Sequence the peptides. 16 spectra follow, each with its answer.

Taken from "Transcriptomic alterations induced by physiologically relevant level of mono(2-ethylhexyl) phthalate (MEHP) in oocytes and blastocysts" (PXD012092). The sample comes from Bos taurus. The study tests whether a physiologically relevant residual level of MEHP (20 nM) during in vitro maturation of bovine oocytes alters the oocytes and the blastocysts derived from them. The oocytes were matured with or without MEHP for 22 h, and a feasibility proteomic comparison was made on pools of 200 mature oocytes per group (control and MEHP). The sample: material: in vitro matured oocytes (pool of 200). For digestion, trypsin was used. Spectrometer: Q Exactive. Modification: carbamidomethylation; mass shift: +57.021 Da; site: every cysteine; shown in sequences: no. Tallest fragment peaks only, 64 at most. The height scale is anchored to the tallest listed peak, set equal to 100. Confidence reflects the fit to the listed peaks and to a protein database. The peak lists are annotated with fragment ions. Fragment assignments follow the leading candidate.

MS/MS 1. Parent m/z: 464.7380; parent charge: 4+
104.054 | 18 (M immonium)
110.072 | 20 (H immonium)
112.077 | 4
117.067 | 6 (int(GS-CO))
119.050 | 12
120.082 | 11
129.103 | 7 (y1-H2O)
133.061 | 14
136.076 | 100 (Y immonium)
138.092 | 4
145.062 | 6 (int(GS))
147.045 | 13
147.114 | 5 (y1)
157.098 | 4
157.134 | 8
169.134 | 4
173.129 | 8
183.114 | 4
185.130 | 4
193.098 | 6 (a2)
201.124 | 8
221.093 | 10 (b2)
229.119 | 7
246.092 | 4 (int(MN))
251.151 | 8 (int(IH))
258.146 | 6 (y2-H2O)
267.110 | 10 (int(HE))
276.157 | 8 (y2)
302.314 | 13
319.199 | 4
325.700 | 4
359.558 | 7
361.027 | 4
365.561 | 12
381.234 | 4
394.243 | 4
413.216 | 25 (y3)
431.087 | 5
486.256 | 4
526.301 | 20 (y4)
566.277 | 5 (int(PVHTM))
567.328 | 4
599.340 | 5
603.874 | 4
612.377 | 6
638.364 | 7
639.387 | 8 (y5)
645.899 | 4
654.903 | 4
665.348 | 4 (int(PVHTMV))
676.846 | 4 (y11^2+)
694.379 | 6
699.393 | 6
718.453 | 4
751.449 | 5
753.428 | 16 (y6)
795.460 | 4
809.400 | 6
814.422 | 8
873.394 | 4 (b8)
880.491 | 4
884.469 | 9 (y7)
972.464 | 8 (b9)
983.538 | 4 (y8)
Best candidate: YGSPVHTMVMNIIHEK - near certain
Mods: none
Elemental formula: C82H130N22O23S2
Precursor mass error: +5.8 ppm

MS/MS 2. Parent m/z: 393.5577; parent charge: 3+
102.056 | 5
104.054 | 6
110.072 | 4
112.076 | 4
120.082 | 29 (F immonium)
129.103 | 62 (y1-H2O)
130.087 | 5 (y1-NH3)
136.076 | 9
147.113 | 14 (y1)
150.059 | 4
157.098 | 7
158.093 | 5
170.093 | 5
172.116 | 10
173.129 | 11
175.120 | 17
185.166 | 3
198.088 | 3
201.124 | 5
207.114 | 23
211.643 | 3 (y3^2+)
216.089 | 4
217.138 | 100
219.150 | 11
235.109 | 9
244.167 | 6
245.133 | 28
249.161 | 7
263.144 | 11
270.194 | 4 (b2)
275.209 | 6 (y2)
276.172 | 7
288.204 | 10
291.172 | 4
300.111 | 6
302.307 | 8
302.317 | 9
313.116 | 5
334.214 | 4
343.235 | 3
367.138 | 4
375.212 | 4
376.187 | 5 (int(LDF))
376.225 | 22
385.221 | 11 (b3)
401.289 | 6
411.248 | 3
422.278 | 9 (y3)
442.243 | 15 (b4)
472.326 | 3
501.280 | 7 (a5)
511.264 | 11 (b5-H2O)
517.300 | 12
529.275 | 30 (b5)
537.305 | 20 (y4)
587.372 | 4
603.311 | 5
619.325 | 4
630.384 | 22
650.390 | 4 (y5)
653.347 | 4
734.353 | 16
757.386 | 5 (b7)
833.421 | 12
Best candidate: RLDGSLDFKK - near certain
Mods: none
Elemental formula: C52H87N15O16
Precursor mass error: +4.9 ppm

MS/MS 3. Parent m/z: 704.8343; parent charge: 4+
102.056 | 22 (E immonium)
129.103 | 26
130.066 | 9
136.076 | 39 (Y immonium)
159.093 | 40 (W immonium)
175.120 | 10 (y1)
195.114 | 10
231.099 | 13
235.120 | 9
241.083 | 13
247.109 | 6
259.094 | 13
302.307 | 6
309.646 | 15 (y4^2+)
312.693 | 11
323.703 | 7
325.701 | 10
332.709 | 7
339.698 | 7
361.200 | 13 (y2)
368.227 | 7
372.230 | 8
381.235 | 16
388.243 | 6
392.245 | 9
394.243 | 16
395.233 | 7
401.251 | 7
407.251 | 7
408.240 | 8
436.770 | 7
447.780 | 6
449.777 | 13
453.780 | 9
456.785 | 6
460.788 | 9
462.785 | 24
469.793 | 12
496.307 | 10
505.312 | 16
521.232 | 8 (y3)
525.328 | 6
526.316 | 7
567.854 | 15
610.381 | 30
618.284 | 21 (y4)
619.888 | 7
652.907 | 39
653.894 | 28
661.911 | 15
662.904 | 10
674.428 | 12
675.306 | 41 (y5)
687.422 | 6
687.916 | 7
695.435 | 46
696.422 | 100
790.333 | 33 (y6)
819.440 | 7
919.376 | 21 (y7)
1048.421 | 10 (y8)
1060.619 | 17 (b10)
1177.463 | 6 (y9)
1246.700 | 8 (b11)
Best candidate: LKPHVVISDAWYTEEEEDGPCWR - near certain
Mods: only the fixed ones
Elemental formula: C126H182N32O40S
Precursor mass error: +6.0 ppm

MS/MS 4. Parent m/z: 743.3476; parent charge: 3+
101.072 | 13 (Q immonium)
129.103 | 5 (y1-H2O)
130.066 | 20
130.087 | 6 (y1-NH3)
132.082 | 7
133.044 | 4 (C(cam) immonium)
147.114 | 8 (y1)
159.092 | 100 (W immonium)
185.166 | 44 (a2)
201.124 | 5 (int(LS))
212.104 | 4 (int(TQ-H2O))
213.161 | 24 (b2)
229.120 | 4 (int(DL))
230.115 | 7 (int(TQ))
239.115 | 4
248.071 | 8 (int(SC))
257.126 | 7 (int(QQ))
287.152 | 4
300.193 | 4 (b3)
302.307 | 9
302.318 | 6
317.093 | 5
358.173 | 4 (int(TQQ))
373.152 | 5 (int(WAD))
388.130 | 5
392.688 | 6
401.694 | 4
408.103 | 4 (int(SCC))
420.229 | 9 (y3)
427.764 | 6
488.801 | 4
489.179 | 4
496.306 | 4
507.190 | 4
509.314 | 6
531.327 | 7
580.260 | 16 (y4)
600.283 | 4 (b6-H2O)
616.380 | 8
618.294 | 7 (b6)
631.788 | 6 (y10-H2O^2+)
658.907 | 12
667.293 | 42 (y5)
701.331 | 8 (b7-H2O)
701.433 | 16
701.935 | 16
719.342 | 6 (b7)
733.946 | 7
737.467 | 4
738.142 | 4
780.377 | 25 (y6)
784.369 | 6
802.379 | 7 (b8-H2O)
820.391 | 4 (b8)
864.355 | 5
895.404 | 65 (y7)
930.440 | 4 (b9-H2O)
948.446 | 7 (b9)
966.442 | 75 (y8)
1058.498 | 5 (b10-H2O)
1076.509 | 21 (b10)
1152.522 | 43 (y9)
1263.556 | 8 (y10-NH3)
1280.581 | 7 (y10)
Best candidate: LVSCSATTQQWADLSCCLK - near certain
Mods: only the fixed ones
Elemental formula: C92H150N26O32S3
Precursor mass error: +6.2 ppm

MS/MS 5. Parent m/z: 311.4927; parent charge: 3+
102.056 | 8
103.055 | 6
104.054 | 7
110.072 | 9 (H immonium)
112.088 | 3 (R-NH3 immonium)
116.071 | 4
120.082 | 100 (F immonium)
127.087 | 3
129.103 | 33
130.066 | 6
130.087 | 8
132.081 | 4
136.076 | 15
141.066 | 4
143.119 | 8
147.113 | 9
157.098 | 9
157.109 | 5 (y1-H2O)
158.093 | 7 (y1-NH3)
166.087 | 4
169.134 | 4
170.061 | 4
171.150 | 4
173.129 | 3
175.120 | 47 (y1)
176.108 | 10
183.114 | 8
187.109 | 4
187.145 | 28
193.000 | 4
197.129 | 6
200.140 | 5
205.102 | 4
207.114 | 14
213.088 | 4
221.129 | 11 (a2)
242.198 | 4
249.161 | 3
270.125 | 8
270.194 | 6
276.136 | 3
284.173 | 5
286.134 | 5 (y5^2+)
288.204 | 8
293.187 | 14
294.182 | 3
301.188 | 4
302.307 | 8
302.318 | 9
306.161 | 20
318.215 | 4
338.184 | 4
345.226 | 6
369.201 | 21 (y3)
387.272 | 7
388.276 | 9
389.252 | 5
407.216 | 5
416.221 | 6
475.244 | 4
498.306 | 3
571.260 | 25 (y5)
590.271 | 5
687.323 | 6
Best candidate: FTISDHGR - very likely
Mods: none
Elemental formula: C40H61N13O13
Precursor mass error: +5.4 ppm

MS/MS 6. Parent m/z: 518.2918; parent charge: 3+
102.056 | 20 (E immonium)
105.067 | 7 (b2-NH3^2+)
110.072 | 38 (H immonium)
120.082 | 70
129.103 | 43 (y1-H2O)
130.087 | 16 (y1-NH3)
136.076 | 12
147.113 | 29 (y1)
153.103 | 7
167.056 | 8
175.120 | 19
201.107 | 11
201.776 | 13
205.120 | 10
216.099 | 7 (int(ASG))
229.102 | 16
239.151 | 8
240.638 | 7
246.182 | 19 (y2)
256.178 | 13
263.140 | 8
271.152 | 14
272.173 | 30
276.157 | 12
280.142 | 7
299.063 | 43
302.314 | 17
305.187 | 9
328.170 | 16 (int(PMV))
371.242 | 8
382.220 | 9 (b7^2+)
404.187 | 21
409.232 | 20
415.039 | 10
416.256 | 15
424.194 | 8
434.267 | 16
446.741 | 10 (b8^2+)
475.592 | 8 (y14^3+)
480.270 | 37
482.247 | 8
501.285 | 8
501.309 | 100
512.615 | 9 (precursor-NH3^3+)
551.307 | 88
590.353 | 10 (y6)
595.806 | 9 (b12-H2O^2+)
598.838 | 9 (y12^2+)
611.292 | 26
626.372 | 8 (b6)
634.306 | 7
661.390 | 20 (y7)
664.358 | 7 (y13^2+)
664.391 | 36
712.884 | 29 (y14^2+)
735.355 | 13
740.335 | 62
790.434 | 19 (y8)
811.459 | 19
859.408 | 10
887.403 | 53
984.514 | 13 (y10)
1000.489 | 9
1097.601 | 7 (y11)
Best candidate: KPMVLGHEASGTVVK - near certain
Mods: none
Elemental formula: C68H117N19O20S
Precursor mass error: +6.0 ppm

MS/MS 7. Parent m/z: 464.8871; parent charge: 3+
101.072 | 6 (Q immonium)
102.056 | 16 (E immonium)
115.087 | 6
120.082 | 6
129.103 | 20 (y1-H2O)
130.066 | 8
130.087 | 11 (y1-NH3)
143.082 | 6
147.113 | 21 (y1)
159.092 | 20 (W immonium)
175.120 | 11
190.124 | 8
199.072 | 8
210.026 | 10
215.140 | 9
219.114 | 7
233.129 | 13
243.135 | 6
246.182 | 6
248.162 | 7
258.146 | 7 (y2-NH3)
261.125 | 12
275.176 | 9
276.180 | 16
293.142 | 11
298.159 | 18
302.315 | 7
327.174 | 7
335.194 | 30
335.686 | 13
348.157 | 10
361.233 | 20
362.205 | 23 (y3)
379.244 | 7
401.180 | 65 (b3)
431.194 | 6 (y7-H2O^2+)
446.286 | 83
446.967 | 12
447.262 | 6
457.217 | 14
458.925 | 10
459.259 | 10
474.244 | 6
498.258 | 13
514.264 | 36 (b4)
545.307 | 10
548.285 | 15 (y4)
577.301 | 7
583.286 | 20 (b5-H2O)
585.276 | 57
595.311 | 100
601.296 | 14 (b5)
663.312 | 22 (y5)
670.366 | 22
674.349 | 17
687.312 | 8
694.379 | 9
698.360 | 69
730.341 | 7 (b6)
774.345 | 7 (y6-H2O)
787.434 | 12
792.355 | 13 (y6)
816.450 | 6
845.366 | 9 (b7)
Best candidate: REDLSEDWSQK - near certain
Mods: none
Elemental formula: C58H89N17O23
Precursor mass error: +5.6 ppm

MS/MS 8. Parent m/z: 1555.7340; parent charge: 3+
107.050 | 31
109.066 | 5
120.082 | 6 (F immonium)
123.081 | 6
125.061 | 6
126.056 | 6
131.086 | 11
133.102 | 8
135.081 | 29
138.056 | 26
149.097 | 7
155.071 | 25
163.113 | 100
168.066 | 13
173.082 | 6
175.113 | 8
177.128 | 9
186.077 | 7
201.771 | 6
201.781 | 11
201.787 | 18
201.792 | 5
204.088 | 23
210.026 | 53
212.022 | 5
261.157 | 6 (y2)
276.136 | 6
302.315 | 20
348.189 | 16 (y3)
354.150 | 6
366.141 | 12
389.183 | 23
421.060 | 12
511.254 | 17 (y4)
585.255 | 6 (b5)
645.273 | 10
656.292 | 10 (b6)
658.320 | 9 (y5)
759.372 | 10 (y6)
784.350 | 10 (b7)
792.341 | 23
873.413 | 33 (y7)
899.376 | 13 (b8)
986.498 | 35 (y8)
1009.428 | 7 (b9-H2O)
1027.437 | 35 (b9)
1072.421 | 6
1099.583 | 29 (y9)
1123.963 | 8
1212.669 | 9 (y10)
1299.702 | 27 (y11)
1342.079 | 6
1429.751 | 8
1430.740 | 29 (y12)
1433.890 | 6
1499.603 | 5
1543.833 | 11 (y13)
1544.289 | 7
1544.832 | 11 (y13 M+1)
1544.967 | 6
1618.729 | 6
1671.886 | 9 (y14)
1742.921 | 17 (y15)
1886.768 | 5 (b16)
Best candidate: PEETQAQDQPM(ox)EEEEVETFAFQAEIAQLMSLIINTFYSNK - near certain
Mods: oxidation on M11
Elemental formula: C204H310N48O73S2
Precursor mass error: +7.3 ppm

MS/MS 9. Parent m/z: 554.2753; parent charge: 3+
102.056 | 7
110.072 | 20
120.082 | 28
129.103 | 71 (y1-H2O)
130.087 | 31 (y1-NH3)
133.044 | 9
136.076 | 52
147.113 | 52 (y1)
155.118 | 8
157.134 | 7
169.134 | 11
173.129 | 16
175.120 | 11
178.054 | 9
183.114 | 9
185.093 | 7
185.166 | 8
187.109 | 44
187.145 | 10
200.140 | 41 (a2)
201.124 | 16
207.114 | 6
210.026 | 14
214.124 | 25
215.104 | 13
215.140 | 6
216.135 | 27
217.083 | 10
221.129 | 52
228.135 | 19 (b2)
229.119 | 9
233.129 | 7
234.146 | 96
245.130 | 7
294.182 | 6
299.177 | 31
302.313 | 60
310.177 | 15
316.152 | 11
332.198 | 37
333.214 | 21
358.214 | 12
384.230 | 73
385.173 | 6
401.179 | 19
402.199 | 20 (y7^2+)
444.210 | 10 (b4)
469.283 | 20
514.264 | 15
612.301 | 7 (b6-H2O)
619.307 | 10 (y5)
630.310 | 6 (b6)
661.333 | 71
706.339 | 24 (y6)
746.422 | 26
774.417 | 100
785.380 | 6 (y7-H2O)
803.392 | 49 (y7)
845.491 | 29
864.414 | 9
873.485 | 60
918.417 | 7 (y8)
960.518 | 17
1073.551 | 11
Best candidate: NITDVSLDPSDQQTK - near certain
Mods: none
Elemental formula: C68H113N19O29
Precursor mass error: +5.4 ppm

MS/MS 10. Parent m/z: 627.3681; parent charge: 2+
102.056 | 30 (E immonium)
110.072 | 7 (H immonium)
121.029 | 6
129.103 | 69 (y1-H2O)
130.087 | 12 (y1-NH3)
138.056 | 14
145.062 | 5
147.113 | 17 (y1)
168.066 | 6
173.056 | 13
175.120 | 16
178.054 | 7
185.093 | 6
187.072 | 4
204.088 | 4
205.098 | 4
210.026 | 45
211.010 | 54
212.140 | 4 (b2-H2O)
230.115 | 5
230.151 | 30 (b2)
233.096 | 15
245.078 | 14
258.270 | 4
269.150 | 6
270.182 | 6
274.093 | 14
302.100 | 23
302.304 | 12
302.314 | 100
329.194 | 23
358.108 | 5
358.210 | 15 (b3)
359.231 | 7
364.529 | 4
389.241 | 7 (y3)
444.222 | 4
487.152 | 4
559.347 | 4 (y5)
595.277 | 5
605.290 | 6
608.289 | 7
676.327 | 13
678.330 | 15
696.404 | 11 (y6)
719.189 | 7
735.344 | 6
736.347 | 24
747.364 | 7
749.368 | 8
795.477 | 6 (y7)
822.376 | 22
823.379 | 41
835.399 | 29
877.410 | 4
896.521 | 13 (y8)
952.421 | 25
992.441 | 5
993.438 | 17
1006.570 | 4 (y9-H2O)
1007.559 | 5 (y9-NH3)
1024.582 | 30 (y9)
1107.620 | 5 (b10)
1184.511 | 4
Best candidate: TKQTVHGILEK - near certain
Mods: none
Elemental formula: C55H96N16O17
Precursor mass error: +6.1 ppm

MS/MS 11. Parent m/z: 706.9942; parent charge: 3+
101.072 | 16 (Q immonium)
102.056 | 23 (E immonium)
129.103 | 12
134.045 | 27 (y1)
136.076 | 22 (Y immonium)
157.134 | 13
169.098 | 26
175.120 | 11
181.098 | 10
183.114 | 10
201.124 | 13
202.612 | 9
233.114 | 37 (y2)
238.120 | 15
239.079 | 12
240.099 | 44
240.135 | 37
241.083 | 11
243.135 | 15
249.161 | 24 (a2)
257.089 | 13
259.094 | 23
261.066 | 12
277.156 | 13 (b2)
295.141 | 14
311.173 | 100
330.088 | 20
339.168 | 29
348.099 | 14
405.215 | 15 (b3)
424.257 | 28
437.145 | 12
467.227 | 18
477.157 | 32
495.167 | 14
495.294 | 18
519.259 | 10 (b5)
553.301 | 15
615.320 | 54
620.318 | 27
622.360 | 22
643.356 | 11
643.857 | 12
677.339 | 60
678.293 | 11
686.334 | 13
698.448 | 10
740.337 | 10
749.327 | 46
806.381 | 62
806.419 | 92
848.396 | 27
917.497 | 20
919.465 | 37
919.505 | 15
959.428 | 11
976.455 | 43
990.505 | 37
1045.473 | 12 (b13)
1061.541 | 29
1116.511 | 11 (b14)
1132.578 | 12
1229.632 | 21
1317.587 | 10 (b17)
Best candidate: LYQGGPGGGGGSGASGGPTIEEVD - very likely
Mods: none
Elemental formula: C88H135N25O36
Precursor mass error: +5.0 ppm

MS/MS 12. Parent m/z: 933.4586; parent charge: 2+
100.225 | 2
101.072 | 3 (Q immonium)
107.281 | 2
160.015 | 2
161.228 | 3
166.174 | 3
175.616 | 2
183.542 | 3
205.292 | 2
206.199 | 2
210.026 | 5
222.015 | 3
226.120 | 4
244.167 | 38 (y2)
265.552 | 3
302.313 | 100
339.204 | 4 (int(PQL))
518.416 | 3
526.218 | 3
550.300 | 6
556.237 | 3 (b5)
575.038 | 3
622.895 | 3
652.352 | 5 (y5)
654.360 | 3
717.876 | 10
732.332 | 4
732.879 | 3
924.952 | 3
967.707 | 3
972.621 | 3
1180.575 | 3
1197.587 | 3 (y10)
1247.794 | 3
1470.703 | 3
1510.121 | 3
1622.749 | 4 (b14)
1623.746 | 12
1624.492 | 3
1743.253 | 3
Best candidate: ESNPQLTIESDHRDPK - very likely
Mods: none
Elemental formula: C77H124N24O30
Precursor mass error: +6.0 ppm

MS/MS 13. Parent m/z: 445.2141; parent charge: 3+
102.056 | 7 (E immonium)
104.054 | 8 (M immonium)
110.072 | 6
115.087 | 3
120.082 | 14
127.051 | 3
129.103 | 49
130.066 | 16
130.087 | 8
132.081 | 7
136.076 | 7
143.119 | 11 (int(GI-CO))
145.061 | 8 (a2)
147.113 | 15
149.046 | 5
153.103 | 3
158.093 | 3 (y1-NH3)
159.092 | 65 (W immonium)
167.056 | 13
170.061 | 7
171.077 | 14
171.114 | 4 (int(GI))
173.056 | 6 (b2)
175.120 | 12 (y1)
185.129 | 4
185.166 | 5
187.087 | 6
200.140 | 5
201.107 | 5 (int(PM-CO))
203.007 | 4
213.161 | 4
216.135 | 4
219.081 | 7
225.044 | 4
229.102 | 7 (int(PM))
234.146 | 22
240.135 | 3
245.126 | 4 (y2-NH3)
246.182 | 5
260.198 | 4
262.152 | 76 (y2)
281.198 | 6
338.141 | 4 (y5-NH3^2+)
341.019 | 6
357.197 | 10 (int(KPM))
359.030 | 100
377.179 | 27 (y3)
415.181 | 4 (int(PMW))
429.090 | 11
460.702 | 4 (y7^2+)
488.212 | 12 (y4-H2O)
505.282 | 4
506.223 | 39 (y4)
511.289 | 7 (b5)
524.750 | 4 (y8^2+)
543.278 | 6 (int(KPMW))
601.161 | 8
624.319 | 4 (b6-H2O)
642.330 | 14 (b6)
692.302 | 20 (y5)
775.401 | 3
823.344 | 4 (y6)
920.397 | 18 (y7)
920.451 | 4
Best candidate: DGIKPMWEDSR - near certain
Mods: none
Elemental formula: C57H88N16O19S
Precursor mass error: +5.4 ppm

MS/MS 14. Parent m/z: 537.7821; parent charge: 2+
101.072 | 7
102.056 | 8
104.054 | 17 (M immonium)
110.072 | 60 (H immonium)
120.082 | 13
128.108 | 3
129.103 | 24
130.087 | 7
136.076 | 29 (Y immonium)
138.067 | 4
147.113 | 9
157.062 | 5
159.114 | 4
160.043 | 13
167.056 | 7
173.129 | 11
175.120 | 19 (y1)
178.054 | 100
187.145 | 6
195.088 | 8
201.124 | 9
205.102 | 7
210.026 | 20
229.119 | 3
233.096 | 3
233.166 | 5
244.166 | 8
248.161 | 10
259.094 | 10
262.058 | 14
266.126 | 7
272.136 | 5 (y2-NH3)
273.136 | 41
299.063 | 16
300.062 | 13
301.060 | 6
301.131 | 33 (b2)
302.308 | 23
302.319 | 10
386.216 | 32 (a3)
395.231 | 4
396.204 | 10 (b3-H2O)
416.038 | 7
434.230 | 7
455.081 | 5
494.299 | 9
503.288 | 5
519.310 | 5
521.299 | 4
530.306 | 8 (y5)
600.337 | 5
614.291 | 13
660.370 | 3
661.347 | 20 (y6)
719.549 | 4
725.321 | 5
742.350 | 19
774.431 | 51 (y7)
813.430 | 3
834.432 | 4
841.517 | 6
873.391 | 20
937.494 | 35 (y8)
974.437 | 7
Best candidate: HYLMAAVNR - near certain
Mods: none
Elemental formula: C47H75N15O12S
Precursor mass error: +5.2 ppm

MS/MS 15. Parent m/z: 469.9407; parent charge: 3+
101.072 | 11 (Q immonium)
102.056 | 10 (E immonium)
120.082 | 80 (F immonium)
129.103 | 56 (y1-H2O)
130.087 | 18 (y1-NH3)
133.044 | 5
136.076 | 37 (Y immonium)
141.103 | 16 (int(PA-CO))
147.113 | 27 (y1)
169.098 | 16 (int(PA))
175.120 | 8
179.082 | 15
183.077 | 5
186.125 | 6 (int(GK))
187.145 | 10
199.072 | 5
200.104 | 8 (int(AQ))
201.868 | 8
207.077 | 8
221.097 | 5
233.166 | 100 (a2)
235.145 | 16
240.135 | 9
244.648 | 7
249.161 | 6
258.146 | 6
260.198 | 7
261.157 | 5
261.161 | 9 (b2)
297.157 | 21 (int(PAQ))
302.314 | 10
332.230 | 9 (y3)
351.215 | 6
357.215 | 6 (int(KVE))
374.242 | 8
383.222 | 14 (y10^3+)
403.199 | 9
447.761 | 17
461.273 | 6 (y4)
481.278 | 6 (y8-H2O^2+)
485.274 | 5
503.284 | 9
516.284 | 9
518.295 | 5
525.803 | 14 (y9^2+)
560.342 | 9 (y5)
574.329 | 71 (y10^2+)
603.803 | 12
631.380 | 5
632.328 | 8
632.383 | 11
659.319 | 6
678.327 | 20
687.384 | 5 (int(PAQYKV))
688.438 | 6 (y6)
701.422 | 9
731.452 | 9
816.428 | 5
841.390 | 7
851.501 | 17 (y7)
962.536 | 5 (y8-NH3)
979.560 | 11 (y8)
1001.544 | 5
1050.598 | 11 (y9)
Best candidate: FIPAQYKVEGKK - near certain
Mods: none
Elemental formula: C67H106N16O17
Precursor mass error: +5.7 ppm

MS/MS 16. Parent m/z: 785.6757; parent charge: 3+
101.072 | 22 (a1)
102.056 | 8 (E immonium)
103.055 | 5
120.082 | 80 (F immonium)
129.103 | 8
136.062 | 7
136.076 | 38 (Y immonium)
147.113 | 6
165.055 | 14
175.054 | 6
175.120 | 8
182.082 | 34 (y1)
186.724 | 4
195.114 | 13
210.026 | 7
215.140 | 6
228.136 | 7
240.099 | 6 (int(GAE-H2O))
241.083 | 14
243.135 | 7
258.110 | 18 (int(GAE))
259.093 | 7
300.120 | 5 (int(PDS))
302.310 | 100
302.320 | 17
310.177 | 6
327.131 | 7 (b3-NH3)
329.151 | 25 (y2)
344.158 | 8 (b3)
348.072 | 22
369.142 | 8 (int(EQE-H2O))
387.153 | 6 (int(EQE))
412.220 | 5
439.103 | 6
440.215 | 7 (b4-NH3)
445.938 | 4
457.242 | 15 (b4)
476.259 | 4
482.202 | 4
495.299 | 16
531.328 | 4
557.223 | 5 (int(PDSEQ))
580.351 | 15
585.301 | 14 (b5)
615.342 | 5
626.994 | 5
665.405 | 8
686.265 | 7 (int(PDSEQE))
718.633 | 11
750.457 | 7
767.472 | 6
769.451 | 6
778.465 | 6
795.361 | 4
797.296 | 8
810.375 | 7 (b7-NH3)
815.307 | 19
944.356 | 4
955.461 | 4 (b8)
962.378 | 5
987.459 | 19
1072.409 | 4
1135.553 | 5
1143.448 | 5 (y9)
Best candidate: QSQIQNQQGAEPDSEQEEFY - very likely
Mods: none
Elemental formula: C98H143N27O41
Precursor mass error: +5.0 ppm